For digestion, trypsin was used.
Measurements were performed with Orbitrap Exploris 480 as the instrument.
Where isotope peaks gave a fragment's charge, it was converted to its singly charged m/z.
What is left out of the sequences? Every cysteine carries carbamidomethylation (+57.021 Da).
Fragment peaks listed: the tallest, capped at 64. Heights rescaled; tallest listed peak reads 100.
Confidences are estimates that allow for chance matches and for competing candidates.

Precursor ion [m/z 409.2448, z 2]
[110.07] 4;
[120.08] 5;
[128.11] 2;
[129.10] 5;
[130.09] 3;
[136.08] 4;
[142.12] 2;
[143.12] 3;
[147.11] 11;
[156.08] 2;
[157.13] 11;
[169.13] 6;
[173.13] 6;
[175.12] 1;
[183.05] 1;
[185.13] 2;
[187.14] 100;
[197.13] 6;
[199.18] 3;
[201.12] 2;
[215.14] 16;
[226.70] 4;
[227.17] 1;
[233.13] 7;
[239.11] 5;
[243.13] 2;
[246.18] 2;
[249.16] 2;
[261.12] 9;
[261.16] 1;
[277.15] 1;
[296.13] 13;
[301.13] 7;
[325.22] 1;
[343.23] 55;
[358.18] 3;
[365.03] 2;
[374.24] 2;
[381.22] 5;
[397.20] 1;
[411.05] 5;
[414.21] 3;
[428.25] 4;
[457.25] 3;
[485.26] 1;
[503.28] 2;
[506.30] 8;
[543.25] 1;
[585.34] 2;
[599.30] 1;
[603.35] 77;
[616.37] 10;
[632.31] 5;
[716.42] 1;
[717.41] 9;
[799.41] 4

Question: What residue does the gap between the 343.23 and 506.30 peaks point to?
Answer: The interval measures 163.07 and matches tyrosine (Y), residue mass 163.06.

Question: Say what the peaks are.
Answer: a2 at 187.14, y5 at 603.35, y3 at 343.23, b2 at 215.14, y1 at 147.11, PY internal at 261.12, y4 at 506.30, PY-28 internal at 233.13, b2-18 at 197.13, y1-18 at 129.10, Y immonium at 136.08, PYP internal at 358.18, b4-18 at 457.25, y1-17 at 130.09, y2 at 246.18, y3-18 at 325.22

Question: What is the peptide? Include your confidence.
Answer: TLPYPVK
Probability: 0.99
Competing matches: -

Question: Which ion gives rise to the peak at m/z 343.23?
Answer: m/z 343.23 is identified as y3, representing the last 3 residues (PVK), charge 1+.